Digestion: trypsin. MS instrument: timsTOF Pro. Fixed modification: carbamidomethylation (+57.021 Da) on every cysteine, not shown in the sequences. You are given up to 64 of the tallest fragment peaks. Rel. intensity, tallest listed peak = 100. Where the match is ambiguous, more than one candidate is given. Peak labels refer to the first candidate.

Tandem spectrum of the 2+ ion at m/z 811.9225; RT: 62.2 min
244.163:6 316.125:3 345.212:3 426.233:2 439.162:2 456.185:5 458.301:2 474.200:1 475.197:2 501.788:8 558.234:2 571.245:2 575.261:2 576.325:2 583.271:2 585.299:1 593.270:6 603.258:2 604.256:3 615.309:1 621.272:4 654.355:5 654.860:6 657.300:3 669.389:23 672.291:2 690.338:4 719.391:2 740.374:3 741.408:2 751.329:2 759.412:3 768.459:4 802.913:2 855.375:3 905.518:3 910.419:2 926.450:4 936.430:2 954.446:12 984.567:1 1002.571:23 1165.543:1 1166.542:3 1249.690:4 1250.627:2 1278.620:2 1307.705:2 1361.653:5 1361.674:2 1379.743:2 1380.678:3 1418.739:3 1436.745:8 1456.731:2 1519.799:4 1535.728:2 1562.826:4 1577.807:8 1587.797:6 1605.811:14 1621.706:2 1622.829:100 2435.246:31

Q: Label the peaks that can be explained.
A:
244.163: y2 +PK
345.212: y3 +T
458.301: y4 +I
669.389: y6 +PN
768.459: y7 +V
905.518: y8 +H
1002.571: y9 +P
501.788: y9²⁺
1307.705: y12 +GTF
654.355: y12²⁺
1436.745: y13 +E
316.125: b2 +WE
474.200: b4 +GT
621.272: b5 +F
855.375: b7 +PH
954.446: b8 +V
1165.543: b10 +PN
583.271: b10²⁺
1278.620: b11 +I
690.338: b12²⁺ +T
984.567: y9-H2O
1418.739: y13-H2O
456.185: b4-H2O
603.258: b5-H2O
936.430: b8-H2O
1361.653: b12-H2O
593.270: a5
926.450: a8
1250.627: a11
802.913: prec-H2O²⁺
1622.829: prec
426.233: PNIT internal
654.860: y12²⁺ isotope

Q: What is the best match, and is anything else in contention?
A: WEGTFPHVPNITPK (prob. 0.99)

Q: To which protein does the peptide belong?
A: Plasminogen (LOC109113661, A0A8C1KWA6, Cyprinus carpio), residues 138 to 151 (other genes whose proteins hold it: 3).

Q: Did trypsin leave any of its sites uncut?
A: Missed cleavages: none.

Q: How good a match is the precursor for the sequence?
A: By calculation the m/z is 811.9199, which means an error of +3.2 ppm.

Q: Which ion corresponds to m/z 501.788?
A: The signal at m/z 501.788 is annotated y9²⁺: the last 9 residues (PHVPNITPK), charge 2+.